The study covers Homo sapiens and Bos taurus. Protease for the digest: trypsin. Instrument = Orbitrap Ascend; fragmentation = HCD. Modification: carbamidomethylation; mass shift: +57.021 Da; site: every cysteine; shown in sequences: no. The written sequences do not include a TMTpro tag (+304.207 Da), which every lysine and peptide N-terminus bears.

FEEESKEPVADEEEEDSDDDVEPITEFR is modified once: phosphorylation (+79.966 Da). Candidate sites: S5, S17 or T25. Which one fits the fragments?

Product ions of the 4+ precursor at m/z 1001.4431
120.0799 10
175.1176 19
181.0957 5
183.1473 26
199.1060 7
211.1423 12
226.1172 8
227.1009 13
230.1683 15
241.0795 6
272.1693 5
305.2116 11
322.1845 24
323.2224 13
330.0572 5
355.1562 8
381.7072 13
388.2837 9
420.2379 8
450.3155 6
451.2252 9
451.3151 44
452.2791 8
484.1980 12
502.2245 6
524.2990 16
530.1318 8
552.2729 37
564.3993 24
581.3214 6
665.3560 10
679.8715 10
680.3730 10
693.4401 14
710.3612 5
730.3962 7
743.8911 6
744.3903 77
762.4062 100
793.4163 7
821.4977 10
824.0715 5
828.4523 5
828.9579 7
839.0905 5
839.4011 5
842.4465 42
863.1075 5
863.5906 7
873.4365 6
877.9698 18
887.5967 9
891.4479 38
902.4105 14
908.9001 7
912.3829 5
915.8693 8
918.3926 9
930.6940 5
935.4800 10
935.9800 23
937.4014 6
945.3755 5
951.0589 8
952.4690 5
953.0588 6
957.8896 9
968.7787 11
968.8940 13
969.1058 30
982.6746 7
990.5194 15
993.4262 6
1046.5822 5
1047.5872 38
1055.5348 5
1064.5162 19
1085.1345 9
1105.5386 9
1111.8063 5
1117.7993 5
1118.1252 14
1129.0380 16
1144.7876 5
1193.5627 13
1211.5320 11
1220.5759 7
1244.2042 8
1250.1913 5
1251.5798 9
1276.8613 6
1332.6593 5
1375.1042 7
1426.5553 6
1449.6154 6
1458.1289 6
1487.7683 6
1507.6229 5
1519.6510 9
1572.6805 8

Site: S17. Peptide: FEEESKEPVADEEEEDS[+79.9663]DDDVEPITEFR. Judged by y4 at 552.2729, y6 at 762.4062 and y7 at 891.4479, the fit is to S17 and not to T25. b9 2+ at 842.4465, b10 2+ at 877.9698 and b13 2+ at 1064.5162 can be explained by S17 but not by S5.

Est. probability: 0.99
Peak annotations: 120.0799: F immonium | 175.1176: y1 | 183.1473: internal-PI-CO | 199.1060: internal-EP-CO | 211.1423: internal-PI | 226.1172: y3 2+ | 227.1009: internal-EP | 305.2116: cleaved tag | 322.1845: y2 | 381.7072: y6 2+ | 451.2252: y3 | 452.2791: b1 | 552.2729: y4 | 581.3214: b2 | 665.3560: y5 | 679.8715: b6 2+ | 680.3730: b6 2+ M+1 | 710.3612: b3 | 744.3903: b7 2+ | 762.4062: y6 | 839.4011: b4 | 842.4465: b9 2+ | 873.4365: y7-H2O | 877.9698: b10 2+ | 891.4479: y7 | 935.4800: b11 2+ | 990.5194: y8 | 1064.5162: b13 2+ | 1105.5386: y9 | 1129.0380: b14 2+ | 1193.5627: b15 2+ | 1220.5759: y10 | 1449.6154: b19 2+ | 1458.1289: b20-H3PO4 2+ | 1487.7683: b7 | 1519.6510: y13-H3PO4